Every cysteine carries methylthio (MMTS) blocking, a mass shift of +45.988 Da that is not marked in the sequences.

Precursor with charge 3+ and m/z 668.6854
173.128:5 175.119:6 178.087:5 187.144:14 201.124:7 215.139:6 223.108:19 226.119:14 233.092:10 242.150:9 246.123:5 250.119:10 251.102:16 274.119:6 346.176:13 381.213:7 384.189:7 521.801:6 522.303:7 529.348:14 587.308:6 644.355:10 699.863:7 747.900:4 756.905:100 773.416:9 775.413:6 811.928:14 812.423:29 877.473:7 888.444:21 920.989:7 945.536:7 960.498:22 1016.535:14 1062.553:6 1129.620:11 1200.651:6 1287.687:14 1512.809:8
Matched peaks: 175.119 [y1 +R], 529.348 [y4 +LQL], 773.416 [y6 +ED], 888.444 [y7 +D], 1016.535 [y8 +K], 1129.620 [y9 +L], 1200.651 [y10 +A], 1287.687 [y11 +S], 644.355 [y11 2+], 1512.809 [y13 +PQ], 756.905 [y13 2+], 877.473 [y15 2+ +LQ], 920.989 [y16 2+ +S], 251.102 [b2 +YS], 699.863 [y12-NH3 2+], 747.900 [y13-H2O 2+], 811.928 [y14-H2O 2+], 812.423 [y14-NH3 2+], 233.092 [b2-H2O], 346.176 [b3-H2O], 223.108 [a2], 173.128 [internal SL-CO], 201.124 [internal SL], 226.119 [internal QP], 242.150 [internal LQ], 384.189 [internal PQSA]
Sequence: YSLQPQSALKDEDLQLR - very high
Modifications: none
Calculated monoisotopic mass: 2003.0324 Da
Mass error: +1.0 ppm
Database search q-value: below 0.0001
Residues the ladder does not order: L3-Q4, P5-Q6, E12-D13, L14-L16

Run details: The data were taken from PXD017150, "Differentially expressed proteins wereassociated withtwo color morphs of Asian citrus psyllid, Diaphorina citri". Species of origin: Diaphorina citri. The protein sample was treated with trypsin for digestion. Analysis was carried out on Q Exactive.